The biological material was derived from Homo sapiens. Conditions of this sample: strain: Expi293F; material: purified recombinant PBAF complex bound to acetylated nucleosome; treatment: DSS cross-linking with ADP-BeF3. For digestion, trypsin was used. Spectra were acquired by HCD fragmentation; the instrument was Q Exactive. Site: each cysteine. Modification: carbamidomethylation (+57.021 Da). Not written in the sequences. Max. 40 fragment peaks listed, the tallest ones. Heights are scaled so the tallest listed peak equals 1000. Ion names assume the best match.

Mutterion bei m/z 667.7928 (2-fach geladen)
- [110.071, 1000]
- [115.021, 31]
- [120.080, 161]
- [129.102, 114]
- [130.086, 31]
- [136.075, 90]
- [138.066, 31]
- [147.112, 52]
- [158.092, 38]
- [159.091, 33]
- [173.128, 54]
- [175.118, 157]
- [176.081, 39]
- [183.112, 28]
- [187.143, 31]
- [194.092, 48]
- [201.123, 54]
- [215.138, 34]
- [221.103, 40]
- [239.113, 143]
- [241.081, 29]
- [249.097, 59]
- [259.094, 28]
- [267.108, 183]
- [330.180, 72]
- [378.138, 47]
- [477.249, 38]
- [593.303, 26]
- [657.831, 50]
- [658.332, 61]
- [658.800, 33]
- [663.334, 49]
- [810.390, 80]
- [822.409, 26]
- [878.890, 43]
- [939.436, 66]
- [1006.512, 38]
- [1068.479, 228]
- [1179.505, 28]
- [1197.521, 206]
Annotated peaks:
175.118: y1 +R
810.390: y6
939.436: y7 +E
1068.479: y8 +E
1197.521: y9 +E
267.108: b2 +HE
158.092: y1-NH3
1179.505: y9-H2O
249.097: b2-H2O
378.138: b3-H2O
239.113: a2
241.081: int EE-H2O
259.094: int EE
110.071: Imm-H
120.080: Imm-F
ID: HEEEFD(-18.01)LFMR 0.85
PTMs: dehydration on D6 | Calculated mass: 1333.5761 Da | Error: -3.8 ppm | Share of listed intensity explained: 68% | Source protein: SWI/SNF-related matrix-associated actin-dependent regulator of chromatin subfamily A member 4 (SMARCA4, P51532)